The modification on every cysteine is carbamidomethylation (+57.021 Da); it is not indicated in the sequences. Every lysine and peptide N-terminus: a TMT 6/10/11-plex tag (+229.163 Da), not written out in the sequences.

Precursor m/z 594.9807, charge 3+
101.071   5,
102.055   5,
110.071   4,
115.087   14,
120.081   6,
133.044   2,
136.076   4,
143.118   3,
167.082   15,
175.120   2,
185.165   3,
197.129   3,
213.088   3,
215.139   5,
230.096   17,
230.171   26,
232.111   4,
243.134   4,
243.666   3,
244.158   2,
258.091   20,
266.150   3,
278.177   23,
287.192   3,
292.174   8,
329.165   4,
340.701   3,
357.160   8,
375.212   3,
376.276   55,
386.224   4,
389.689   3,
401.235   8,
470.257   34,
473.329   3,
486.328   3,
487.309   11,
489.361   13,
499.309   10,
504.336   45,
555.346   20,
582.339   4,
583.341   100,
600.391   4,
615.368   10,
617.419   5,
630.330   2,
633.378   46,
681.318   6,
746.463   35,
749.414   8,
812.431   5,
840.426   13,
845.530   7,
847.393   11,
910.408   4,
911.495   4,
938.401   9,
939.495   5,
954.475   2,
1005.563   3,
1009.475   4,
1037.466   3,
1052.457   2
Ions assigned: 376.28 [y1 +K]; 504.34 [y2 +Q]; 633.38 [y3 +E]; 746.46 [y4 +L]; 845.53 [y5 +V]; 1005.56 [y6 +C]; 287.19 [b1 +G]; 401.24 [b2 +N]; 681.32 [b4 +S(+79.97)L]; 938.40 [b6 +PC]; 1037.47 [b7 +V]; 486.33 [y2-H2O]; 487.31 [y2-NH3]; 244.16 [y2-NH3^2+]; 615.37 [y3-H2O]; 470.26 [b3-H3PO4]; 583.34 [b4-H3PO4]; 840.43 [b6-H3PO4]; 939.50 [b7-H3PO4]; 910.41 [a6]; 1009.48 [a7]; 215.14 [LE-CO internal]; 230.10 [PC-CO internal]; 243.13 [LE internal]; 258.09 [PC internal]; 357.16 [PCV internal]; 101.07 [imm Q]; 102.06 [imm E]; 133.04 [imm C(cam)]; 230.17 [whole tag]
Peptide candidates:
1) GNS(+79.97)LPCVLEQK - 0.99
PTMs: phosphorylation on S3 | Molecular formula: C68[13C]8H130N17[15N]2O25PS | Monoisotopic mass: 1781.9153 Da | Intensity explained: 70% | Bonds covered: 9 of 10 | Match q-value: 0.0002 | From protein: Dematin actin binding protein (Dmtn, A0A8I6AT61) | Position in protein: 331-341 | Neutral mass: 1781.920 Da | Stretches of unproven order: S3-L4

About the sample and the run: The specimen is from Rattus norvegicus. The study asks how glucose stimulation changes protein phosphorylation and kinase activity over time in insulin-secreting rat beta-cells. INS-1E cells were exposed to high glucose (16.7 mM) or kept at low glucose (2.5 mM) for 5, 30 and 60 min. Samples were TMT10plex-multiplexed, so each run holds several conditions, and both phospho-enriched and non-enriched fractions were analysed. The protein sample was treated with trypsin for digestion. Measurements were performed with LTQ Orbitrap Elite as the instrument.